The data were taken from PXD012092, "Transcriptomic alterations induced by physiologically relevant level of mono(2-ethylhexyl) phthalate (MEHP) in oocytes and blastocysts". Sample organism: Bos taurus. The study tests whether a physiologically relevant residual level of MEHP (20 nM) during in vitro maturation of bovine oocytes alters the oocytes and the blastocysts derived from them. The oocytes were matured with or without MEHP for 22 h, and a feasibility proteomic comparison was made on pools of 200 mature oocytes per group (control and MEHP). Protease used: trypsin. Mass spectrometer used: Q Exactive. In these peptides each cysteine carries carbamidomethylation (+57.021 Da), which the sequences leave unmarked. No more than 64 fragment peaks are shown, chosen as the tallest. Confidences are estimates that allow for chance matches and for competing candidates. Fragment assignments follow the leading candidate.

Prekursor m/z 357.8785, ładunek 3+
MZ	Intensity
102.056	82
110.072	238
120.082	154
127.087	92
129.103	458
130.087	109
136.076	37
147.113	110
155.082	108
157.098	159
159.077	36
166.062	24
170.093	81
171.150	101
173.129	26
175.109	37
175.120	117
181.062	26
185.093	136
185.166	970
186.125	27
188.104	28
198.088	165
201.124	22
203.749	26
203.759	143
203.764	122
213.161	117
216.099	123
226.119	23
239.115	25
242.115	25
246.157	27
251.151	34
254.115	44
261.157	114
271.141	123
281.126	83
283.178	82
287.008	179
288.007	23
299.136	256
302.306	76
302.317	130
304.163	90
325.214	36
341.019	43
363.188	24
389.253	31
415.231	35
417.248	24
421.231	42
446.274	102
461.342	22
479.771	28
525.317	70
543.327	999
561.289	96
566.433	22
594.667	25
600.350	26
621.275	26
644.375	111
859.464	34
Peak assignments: y1 +K 147.113, y3 +GG 261.157, y4 +K 389.253, y5 +G 446.274, y6 +P 543.327, y7 +T 644.375, y10 +GGT 859.464, y11²⁺ +V 479.771, b2 +LV 213.161, y1-H2O 129.103, y1-NH3 130.087, y2-H2O 186.125, y10-H2O²⁺ 421.231, a2 185.166, internal GGT-H2O 198.088, internal GGT 216.099, internal PGK 283.178
Proposed peptides:
1) LVGGTTPGKGGK - very strong, 99%
Formula: C46H82N14O15; Error: +4.9 ppm; Share of listed intensity explained: 52%; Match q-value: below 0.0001; From protein: Succinate--CoA ligase [ADP/GDP-forming] subunit alpha, mitochondrial (SUCLG1, Q58DR8); Position in protein: 82-93; Species: Bos taurus; Order taken from the database: G3-T5